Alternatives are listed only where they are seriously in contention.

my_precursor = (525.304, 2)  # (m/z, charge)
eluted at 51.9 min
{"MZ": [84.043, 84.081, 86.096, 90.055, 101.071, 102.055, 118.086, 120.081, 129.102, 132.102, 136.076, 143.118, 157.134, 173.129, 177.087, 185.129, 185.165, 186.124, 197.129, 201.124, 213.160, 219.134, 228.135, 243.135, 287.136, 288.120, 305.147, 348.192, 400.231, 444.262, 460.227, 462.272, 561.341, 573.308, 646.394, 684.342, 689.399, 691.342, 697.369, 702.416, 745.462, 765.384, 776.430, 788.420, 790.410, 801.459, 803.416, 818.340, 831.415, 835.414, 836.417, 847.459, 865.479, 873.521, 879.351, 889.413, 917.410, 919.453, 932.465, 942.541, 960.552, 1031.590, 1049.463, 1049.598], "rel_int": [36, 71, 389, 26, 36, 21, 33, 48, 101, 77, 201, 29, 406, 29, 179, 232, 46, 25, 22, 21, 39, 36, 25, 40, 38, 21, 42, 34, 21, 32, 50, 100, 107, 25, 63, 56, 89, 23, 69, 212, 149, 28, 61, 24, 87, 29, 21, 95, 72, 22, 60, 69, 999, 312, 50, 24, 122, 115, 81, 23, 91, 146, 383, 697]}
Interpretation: ALYGKLVQSA
Probability: 99%
Other candidates: none found
PTMs: none
Elemental formula: C48H80N12O14
Cleavages seen: 6 of 9
From protein: Outer kinetochore KNL1 complex subunit KNL1 (KNL1, Q8NG31)
Measured neutral mass: 1048.593 Da
Order not fixed by the main ion series: A1-L2, G4-L6
Assignments: [(84.043, "immonium Q-17"), (84.081, "immonium K-17"), (86.096, "immonium L/I"), (90.055, "y1"), (101.071, "immonium Q"), (136.076, "immonium Y"), (157.134, "a2"), (177.087, "y2"), (185.129, "b2"), (185.165, "int LV-28"), (186.124, "int GK"), (213.160, "int LV"), (228.135, "int VQ"), (287.136, "y3-18"), (288.120, "y3-17"), (305.147, "y3"), (348.192, "b3"), (462.272, "int LYGK"), (646.394, "b6"), (702.416, "y7"), (745.462, "b7"), (865.479, "y8"), (873.521, "b8"), (942.541, "b9-18"), (960.552, "b9"), (1049.598, "parent")]

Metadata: Taxon: Homo sapiens. Recorded for this sample: run type: fraction series; strain: SK-N-MC expressing HLA-A*02:01; material: cells; health: Ewing sarcoma; treatment: untreated; extract: HLA class I peptides (bb7.2 immunoprecipitation); fraction: 8. Proteolytic digestion was not part of the sample preparation. Run on Orbitrap Fusion.